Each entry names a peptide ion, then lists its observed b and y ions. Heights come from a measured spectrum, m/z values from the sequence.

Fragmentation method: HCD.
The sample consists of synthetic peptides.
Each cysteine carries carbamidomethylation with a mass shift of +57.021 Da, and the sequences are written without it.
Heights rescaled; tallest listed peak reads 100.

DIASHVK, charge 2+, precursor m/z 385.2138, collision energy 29
ion at 147.1128, 10 y1
ion at 229.1183, 19 b2
ion at 246.1812, 9 y2
ion at 271.1583, 2 y5^2+
ion at 327.7003, 3 y6^2+
ion at 383.2401, 13 y3
ion at 470.2722, 19 y4
ion at 541.3093, 100 y5

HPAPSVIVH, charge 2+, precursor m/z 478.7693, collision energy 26
ion at 156.0768, 100 y1
ion at 235.1190, 43 b2
ion at 255.1452, 27 y2
ion at 306.1561, 10 b3
ion at 326.1949, 19 y6^2+
ion at 351.7003, 3 b7^2+
ion at 361.7134, 1 y7^2+
ion at 368.2292, 6 y3
ion at 401.2345, 2 b8^2+
ion at 410.2398, 54 y8^2+
ion at 467.2976, 1 y4
ion at 490.2408, 1 b5
ion at 554.3297, 2 y5
ion at 589.3093, 11 b6
ion at 651.3824, 41 y6
ion at 702.3933, 24 b7
ion at 722.4196, 28 y7
ion at 801.4617, 43 b8
ion at 819.4723, 44 y8

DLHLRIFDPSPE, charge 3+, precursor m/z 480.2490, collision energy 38
ion at 148.0604, 12 y1
ion at 229.1183, 4 b2
ion at 240.1343, 1 b4^2+
ion at 245.1132, 100 y2
ion at 318.1848, 15 b5^2+
ion at 332.1452, 1 y3
ion at 366.1772, 20 b3
ion at 374.7269, 7 b6^2+
ion at 448.2610, 10 b7^2+
ion at 479.2613, 3 b4
ion at 505.7745, 43 b8^2+
ion at 554.3009, 5 b9^2+
ion at 597.8170, 1 b10^2+
ion at 635.3624, 7 b5
ion at 748.4464, 3 b6
ion at 895.5148, 7 b7
ion at 1010.5418, 29 b8

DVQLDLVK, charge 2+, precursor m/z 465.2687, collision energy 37
ion at 147.1128, 92 y1
ion at 215.1026, 28 b2
ion at 246.1812, 100 y2
ion at 343.1612, 9 b3
ion at 359.2653, 24 y3
ion at 456.2453, 7 b4
ion at 474.2922, 35 y4
ion at 571.2722, 3 b5
ion at 587.3763, 32 y5
ion at 715.4349, 32 y6
ion at 814.5033, 5 y7

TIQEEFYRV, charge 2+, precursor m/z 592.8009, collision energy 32
ion at 118.0863, 1 y1
ion at 215.1390, 16 b2
ion at 274.1874, 9 y2
ion at 292.6632, 1 y4^2+
ion at 343.1976, 5 b3
ion at 437.2507, 15 y3
ion at 584.3191, 23 y4
ion at 713.3617, 32 y5
ion at 842.4043, 45 y6
ion at 970.4629, 100 y7